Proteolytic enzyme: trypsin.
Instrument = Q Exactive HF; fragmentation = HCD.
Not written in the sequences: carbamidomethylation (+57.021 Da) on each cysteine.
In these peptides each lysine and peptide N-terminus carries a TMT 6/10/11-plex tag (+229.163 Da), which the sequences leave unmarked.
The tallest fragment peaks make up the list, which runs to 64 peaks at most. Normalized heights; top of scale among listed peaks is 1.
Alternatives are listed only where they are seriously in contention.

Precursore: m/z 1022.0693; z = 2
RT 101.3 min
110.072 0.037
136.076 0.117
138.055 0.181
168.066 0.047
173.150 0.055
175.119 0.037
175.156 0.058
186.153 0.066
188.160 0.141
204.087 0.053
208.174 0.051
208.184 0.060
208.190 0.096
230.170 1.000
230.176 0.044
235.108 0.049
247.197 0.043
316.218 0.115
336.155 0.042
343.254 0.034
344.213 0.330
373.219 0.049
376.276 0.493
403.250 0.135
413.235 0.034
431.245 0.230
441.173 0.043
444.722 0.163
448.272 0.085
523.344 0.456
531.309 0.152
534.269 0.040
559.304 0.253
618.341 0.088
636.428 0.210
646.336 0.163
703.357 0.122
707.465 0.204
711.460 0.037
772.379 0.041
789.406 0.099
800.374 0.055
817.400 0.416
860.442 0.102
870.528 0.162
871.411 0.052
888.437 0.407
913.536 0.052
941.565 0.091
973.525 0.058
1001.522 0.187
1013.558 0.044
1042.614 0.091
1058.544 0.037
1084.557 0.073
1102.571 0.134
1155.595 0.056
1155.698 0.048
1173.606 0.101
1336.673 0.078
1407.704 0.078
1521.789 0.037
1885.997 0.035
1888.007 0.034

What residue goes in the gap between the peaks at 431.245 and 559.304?
The step is 128.059; glutamine (Q) has residue mass 128.059 and matches it.

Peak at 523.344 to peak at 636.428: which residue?
Observed 113.084, residue mass 113.084, matched to leucine or isoleucine (L/I).

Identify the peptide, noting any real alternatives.
NSQSGNALTAYALFK
Estimated probability: 99%
Other candidates: none found

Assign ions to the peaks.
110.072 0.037 [unassigned]
136.076 0.117 [immonium Y]
138.055 0.181 [unassigned]
168.066 0.047 [unassigned]
173.150 0.055 [unassigned]
175.119 0.037 [unassigned]
175.156 0.058 [unassigned]
186.153 0.066 [unassigned]
188.160 0.141 [unassigned]
204.087 0.053 [unassigned]
208.174 0.051 [unassigned]
208.184 0.060 [unassigned]
208.190 0.096 [unassigned]
230.170 1.000 [cleaved tag]
230.176 0.044 [unassigned]
235.108 0.049 [AY internal]
247.197 0.043 [unassigned]
316.218 0.115 [a(1)]
336.155 0.042 [TAY internal]
343.254 0.034 [unassigned]
344.213 0.330 [b(1)]
373.219 0.049 [unassigned]
376.276 0.493 [y(1)]
403.250 0.135 [a(2)]
413.235 0.034 [b(2)-H2O]
431.245 0.230 [b(2)]
441.173 0.043 [unassigned]
444.722 0.163 [unassigned]
448.272 0.085 [unassigned]
523.344 0.456 [y(2)]
531.309 0.152 [a(3)]
534.269 0.040 [unassigned]
559.304 0.253 [b(3)]
618.341 0.088 [a(4)]
636.428 0.210 [y(3)]
646.336 0.163 [b(4)]
703.357 0.122 [b(5)]
707.465 0.204 [y(4)]
711.460 0.037 [unassigned]
772.379 0.041 [unassigned]
789.406 0.099 [a(6)]
800.374 0.055 [b(6)-NH3]
817.400 0.416 [b(6)]
860.442 0.102 [a(7)]
870.528 0.162 [y(5)]
871.411 0.052 [b(7)-NH3]
888.437 0.407 [b(7)]
913.536 0.052 [unassigned]
941.565 0.091 [y(6)]
973.525 0.058 [a(8)]
1001.522 0.187 [b(8)]
1013.558 0.044 [precursor-NH3++]
1042.614 0.091 [y(7)]
1058.544 0.037 [unassigned]
1084.557 0.073 [b(9)-H2O]
1102.571 0.134 [b(9)]
1155.595 0.056 [b(10)-H2O]
1155.698 0.048 [y(8)]
1173.606 0.101 [b(10)]
1336.673 0.078 [b(11)]
1407.704 0.078 [b(12)]
1521.789 0.037 [unassigned]
1885.997 0.035 [unassigned]
1888.007 0.034 [unassigned]